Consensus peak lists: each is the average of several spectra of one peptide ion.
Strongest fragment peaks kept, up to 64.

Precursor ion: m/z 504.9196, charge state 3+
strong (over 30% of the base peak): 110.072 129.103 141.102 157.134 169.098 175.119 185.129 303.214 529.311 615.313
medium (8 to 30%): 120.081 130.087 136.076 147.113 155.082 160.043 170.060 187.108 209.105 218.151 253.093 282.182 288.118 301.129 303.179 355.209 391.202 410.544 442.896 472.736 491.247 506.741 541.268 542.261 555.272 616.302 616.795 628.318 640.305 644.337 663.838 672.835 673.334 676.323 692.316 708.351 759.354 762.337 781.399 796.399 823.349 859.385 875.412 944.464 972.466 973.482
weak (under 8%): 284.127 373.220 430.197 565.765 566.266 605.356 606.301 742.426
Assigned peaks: 175.119 y1, 303.214 y2, 529.311 y4, 644.337 y5, 781.399 y6, 391.202 y6++, 944.464 y7, 472.736 y7++, 565.765 y9++, 616.302 y10++, 672.835 y11++, 708.351 y12++, 169.098 b2, 282.182 b3, 663.838 y11-H2O++, 141.102 a2, 157.134 int(AL-CO), 185.129 int(AL), 253.093 int(HD), 288.118 int(TAD), 301.129 int(YH), 110.072 immonium H, 136.076 immonium Y, 566.266 y9++ 13C, 616.795 y10++ 13C, 673.334 y11++ 13C
Peptide: PALTADYHDPEKR - almost certain
Molecular formula: C66H101N19O22
Explained intensity: 60%
Stretches of unproven order: A5-D6, P10-E11

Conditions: organism=Escherichia coli. Fragmentation = HCD.